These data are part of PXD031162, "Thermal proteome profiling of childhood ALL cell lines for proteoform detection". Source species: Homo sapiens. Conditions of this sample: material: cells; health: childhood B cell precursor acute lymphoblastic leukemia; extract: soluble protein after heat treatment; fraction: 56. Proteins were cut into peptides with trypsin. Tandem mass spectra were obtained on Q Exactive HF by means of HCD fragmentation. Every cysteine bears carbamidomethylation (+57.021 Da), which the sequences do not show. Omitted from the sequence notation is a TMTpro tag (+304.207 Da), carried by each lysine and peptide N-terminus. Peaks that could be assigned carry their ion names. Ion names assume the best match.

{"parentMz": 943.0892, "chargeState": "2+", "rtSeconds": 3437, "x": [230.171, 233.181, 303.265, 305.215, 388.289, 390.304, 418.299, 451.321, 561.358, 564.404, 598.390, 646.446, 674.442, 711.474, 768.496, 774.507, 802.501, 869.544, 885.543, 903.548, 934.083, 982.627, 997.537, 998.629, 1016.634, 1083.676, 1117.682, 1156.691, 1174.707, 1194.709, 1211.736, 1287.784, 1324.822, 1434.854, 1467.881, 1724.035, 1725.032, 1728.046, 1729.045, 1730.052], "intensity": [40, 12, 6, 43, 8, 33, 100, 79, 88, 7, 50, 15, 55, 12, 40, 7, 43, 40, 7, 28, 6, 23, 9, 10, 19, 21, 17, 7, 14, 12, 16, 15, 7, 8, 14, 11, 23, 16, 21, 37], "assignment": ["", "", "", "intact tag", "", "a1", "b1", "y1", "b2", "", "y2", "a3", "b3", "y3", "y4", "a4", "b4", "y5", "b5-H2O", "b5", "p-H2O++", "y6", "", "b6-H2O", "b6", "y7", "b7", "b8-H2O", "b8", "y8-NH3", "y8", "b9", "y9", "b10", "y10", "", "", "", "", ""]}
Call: IE[+14.0157]IQTLTGLFK (confidence 90%)
Modified residues: methylation on E2; Precursor mass error: +3.0 ppm; Bond coverage: 10 of 10; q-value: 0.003; Protein's organism: Homo sapiens; Neutral mass: 1884.164 Da; Residues the ladder does not order: none